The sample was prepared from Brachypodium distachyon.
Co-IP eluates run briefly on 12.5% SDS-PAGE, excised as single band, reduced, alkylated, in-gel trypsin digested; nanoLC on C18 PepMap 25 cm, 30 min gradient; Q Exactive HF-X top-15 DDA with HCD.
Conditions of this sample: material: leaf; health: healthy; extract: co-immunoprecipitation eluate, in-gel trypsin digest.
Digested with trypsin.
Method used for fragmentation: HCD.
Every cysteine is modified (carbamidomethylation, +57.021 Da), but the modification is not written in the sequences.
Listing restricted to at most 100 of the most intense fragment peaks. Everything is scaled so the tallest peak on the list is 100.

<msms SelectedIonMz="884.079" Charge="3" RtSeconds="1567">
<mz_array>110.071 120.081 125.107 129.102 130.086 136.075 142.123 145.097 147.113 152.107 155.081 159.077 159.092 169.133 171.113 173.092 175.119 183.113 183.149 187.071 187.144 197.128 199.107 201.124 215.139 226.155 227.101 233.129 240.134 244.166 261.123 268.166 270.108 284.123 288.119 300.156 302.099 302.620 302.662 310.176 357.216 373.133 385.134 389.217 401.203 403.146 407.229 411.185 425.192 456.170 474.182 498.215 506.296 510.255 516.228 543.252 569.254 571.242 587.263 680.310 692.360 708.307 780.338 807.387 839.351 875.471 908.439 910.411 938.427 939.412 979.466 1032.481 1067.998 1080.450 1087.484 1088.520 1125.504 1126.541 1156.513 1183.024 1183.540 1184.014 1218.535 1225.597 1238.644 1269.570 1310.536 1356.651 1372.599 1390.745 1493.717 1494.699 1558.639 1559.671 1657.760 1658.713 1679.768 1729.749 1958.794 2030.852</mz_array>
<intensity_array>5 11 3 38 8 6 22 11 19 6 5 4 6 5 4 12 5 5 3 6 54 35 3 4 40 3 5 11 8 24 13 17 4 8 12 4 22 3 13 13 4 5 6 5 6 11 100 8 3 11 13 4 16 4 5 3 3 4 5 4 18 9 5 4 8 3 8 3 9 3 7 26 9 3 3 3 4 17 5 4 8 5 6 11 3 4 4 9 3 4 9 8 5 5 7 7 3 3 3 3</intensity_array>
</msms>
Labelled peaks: 147.113 (y1), 310.176 (y2), 407.229 (y3), 506.296 (y4), 692.360 (y6), 807.387 (y7), 908.439 (y8), 979.466 (y9), 1126.541 (y10), 1225.597 (y11), 1356.651 (y12), 1493.717 (y13), 1032.481 (y18^2), 1067.998 (y19^2), 1125.504 (y20^2), 1183.024 (y21^2), 1218.535 (y22^2), 215.139 (b2), 401.203 (b4), 516.228 (b5), 587.263 (b6), 129.102 (y1-H2O), 130.086 (y1-NH3), 389.217 (y3-H2O), 197.128 (b2-H2O), 268.166 (b3-H2O), 498.215 (b5-H2O), 569.254 (b6-H2O), 187.144 (a2), 145.097 (internal-TA-CO), 155.081 (internal-PG), 159.077 (internal-AD-CO), 173.092 (internal-TA), 187.071 (internal-AD), 233.129 (internal-PY-CO), 261.123 (internal-PY), 270.108 (internal-TAD-H2O), 284.123 (internal-DAP), 288.119 (internal-TAD), 302.099 (internal-ADD), 373.133 (internal-ADDA), 403.146 (internal-TADD), 425.192 (internal-TWH), 708.307 (internal-PGETWH), 110.071 (H immonium), 120.081 (F immonium), 136.075 (Y immonium), 159.092 (W immonium)
ID: ITADDAPGETWHMVFATDGEVPYK (firm, 99%)
Theoretical neutral mass: 2649.2057 Da
Cleavages seen: 17 of 23
Measured neutral mass: 2649.215 Da
Order not shown by the fragments: I1-T2, P7-W11, G19-E20